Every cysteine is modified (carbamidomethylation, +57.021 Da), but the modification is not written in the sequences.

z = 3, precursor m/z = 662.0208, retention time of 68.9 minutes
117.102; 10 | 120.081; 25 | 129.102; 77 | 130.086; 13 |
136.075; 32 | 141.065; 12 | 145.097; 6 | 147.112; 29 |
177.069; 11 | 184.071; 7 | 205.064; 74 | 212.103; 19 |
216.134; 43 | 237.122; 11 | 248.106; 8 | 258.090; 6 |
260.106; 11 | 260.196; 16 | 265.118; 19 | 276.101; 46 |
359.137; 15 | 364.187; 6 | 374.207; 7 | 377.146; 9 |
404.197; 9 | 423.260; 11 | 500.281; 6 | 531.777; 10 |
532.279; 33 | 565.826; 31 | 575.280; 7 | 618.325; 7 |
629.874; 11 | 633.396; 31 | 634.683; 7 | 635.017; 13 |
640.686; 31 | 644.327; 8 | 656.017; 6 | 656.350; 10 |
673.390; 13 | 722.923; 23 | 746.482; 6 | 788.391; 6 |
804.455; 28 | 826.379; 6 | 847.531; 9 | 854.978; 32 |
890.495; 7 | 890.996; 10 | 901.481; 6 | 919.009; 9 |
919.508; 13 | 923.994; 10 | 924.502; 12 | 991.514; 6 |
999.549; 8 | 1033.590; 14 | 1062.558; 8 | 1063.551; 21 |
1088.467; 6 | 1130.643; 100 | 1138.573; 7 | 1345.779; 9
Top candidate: M[Oxidation]GATYVSKPGETLPIYLK
Match confidence: very strong
Modified residues: oxidation on M1
Formula: C91H146N20O27S
Explained intensity: 78%
Cleavages seen: 15 of 17
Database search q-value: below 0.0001
Precursor neutral mass: 1983.041 Da
What each peak is:
| m/z | ion |
|---|---|
| 129.102 | y1-H2O |
| 130.086 | y1-NH3 |
| 136.075 | imm(Y) |
| 141.065 | b2-CH4SO |
| 147.112 | y1 |
| 177.069 | a2 |
| 205.064 | b2 |
| 212.103 | b3-CH4SO |
| 216.134 | internal SK |
| 237.122 | internal TY-CO |
| 248.106 | a3 |
| 258.090 | b3-H2O |
| 260.196 | y2 |
| 265.118 | internal TY |
| 276.101 | b3 |
| 359.137 | b4-H2O |
| 364.187 | internal TYV |
| 374.207 | internal PIY |
| 377.146 | b4 |
| 423.260 | y3 |
| 565.826 | y10++ |
| 575.280 | b6-CH4SO |
| 629.874 | y11++ |
| 633.396 | y5 |
| 640.686 | p-CH4SO+++ |
| 656.017 | p-H2O+++ |
| 656.350 | p-H2O+++ 13C |
| 673.390 | y12++ |
| 722.923 | y13++ |
| 746.482 | y6 |
| 804.455 | y14++ |
| 847.531 | y7 |
| 854.978 | y15++ |
| 890.495 | y16++ |
| 890.996 | y16++ 13C |
| 919.009 | y17++ |
| 919.508 | y17++ 13C |
| 1033.590 | y9 |
| 1130.643 | y10 |
| 1345.779 | y12 |

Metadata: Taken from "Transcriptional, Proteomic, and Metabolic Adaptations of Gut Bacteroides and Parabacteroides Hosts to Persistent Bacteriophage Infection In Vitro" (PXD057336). Proteins were digested with trypsin. Instrument and fragmentation method: Orbitrap Exploris 480, HCD.